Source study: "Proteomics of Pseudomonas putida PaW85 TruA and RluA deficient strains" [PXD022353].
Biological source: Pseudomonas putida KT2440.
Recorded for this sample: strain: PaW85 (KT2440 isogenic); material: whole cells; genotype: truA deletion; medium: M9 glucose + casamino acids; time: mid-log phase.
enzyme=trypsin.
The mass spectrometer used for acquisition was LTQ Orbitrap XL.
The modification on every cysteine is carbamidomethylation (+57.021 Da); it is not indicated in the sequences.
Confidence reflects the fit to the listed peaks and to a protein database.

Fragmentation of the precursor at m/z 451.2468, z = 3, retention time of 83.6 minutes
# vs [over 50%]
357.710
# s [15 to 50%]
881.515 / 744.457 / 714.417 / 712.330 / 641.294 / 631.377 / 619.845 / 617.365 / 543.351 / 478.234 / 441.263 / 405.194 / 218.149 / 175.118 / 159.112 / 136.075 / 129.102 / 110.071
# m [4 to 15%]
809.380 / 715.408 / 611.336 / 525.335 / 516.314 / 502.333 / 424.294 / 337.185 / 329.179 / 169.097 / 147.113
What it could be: {"KLVTTPAYMEAK": "99%"}
Modifications: none; Explained intensity: 40%; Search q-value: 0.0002; Protein's organism: Pseudomonas putida; Residues the ladder does not order: K1-T5, M9-E10
Marked peaks:
m/z 147.113: y1
m/z 218.149: y2
m/z 478.234: y4
m/z 641.294: y5
m/z 712.330: y6
m/z 809.380: y7
m/z 405.194: y7^2+
m/z 543.351: b5
m/z 129.102: y1-H2O
m/z 329.179: y3-H2O
m/z 424.294: b4-H2O
m/z 525.335: b5-H2O
m/z 136.075: imm Y
Looks chimeric with: INDKHIETILR [z=3] - y1 175.118, y4 502.333, y5 631.377, y6 744.457, y7 881.515